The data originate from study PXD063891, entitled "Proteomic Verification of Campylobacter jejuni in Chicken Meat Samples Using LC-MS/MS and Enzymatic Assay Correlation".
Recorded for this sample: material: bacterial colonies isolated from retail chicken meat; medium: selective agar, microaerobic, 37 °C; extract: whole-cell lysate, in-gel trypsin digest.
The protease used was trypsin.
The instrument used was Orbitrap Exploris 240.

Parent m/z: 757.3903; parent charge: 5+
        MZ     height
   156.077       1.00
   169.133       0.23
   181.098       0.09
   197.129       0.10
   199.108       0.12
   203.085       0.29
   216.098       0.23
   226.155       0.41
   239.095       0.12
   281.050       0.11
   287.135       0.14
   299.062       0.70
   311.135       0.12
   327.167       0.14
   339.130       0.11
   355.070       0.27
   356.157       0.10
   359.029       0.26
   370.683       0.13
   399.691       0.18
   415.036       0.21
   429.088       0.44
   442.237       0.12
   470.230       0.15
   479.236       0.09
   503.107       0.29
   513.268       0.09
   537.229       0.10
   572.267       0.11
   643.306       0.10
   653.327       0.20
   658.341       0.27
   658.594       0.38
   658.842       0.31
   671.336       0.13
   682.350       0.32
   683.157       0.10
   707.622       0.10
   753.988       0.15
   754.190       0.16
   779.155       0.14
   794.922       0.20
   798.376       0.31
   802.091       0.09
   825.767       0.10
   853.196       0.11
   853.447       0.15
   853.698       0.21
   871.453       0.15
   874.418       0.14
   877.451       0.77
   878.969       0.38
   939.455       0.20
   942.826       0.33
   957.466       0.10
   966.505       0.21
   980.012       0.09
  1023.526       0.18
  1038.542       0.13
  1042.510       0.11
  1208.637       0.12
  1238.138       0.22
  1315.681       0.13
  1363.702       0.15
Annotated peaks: 156.077 (y1), 169.133 (PV-CO internal), 181.098 (PT-H2O internal), 197.129 (PV internal), 199.108 (PT internal), 216.098 (SQ internal), 226.155 (PK internal), 287.135 (b3), 356.157 (b4-H2O), 399.691 (y8 2+), 442.237 (y4), 513.268 (PTVSQ internal), 572.267 (b6), 653.327 (b7-H2O), 671.336 (b7), 682.350 (y14 2+), 753.988 (prec-NH3 5+), 754.190 (prec-NH3 5+ isotope), 794.922 (y16 2+), 798.376 (y8), 802.091 (y24 3+), 877.451 (y26 3+), 878.969 (y18 2+), 939.455 (b10-H2O), 942.826 (y28 3+), 957.466 (b10), 966.505 (y29 3+), 980.012 (y20 2+), 1023.526 (y10), 1315.681 (y26 2+), 1363.702 (y14)
Peptide: QGTSPTVSQAPVPESKTETTPAPKPATAPKPSGDSAKH - 0.90
PTMs: none
Chemical formula: C162H264N46O58
Monoisotopic mass: 3781.9123 Da
Intensity explained: 53%
Neutral mass: 3781.915 Da
Order taken from the database: Q1-T3, S4-T6, S8-Q9, P11-V12, P13-E14, S15-E18, P21-A22, P23-K24, P25-A28, P29-K30, P31-D34, S35-K37